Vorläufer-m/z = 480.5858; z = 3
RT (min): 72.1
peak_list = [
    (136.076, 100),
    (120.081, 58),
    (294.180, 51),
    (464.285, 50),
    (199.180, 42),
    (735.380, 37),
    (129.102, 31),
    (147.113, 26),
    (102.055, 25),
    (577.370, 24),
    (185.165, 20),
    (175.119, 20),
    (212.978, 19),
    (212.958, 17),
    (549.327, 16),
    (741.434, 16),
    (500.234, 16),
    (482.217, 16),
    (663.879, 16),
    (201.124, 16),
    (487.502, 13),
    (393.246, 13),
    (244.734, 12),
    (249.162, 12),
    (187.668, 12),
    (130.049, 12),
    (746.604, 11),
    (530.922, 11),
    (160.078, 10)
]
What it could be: {"QELEAEYLAVFK": "confident"}
Mods: none
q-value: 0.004
Protein: Sorting nexin-5 (SNX5, Q3ZBM5)
Residues: 126-137
Protein's organism: Bos taurus
Observed mass: 1438.736 Da
Identified fragments:
147.113  y1
294.180  y2
393.246  y3
464.285  y4
577.370  y5
500.234  b4
129.102  y1-H2O
102.055  Imm-E
120.081  Imm-F
136.076  Imm-Y

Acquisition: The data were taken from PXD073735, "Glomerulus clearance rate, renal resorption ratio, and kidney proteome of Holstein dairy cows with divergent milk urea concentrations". The sample was sourced from Bos taurus. Conditions of this sample: strain: German Holstein; material: kidney cortex and medulla; medium: total mixed ration, 15% crude protein. The digest was prepared with trypsin. Mass spectrometer used: Q Exactive HF.